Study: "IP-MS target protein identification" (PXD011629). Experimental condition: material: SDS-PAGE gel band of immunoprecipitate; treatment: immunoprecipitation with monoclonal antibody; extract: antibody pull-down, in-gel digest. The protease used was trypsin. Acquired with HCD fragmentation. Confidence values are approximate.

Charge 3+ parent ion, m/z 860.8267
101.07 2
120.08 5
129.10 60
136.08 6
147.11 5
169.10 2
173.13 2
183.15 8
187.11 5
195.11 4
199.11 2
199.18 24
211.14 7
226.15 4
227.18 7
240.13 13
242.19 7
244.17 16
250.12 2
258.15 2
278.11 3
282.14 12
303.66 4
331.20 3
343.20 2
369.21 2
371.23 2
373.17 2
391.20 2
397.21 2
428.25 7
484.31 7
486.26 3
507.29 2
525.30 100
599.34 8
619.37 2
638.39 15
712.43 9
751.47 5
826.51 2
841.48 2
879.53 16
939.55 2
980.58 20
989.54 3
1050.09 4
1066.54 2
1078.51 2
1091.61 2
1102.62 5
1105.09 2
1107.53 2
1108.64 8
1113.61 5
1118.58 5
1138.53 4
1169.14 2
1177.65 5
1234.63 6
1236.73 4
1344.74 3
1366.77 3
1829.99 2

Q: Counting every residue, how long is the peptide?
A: 23 residues in total.

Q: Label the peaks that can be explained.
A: y1 +K at 147.11 | y2 +P at 244.17 | y3 +S at 331.20 | y4 +P at 428.25 | y5 +P at 525.30 | y6 +L at 638.39 | y7 +I at 751.47 | y9 +GA at 879.53 | y10 +T at 980.58 | y11 +Q at 1108.64 | y12 +K at 1236.73 | y20++ at 1113.61 | y21++ +K at 1177.65 | b2 +IL at 227.18 | b4 +KE at 484.31 | b5 +D at 599.34 | b6 +I at 712.43 | b8 +LN at 939.55 | b9 +Y at 1102.62 | b11 +LE at 1344.74 | b16 at 1829.99 | y1-H2O at 129.10 | y2-H2O at 226.15 | y5-H2O at 507.29 | y11-NH3 at 1091.61 | y20-NH3++ at 1105.09 | a2 at 199.18 | int. LP-CO at 183.15 | int. PP at 195.11 | int. LP at 211.14 | int. KE-H2O at 240.13 | int. LK at 242.19 | int. NY-CO at 250.12 | int. KE at 258.15 | int. NY at 278.11 | int. PPS at 282.14 | int. TGAI at 343.20 | int. LKE at 371.23 | int. KED at 373.17 | int. LNY at 391.20 | immonium Q at 101.07 | immonium Y at 136.08

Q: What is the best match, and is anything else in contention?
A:
#1 ILKEDILNYLEKQTGAILPPSPK (prob. 99%)

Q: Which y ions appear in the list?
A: y1, y2, y3, y4, y5, y6, y7, y9, y10, y11, y12, y20 and y21.

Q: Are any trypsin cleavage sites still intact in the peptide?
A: 2 in total, after K3 and K12.

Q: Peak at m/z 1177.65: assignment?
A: The signal at m/z 1177.65 is annotated y21++: the last 21 residues (KEDILNYLEKQTGAILPPSPK), charge 2+.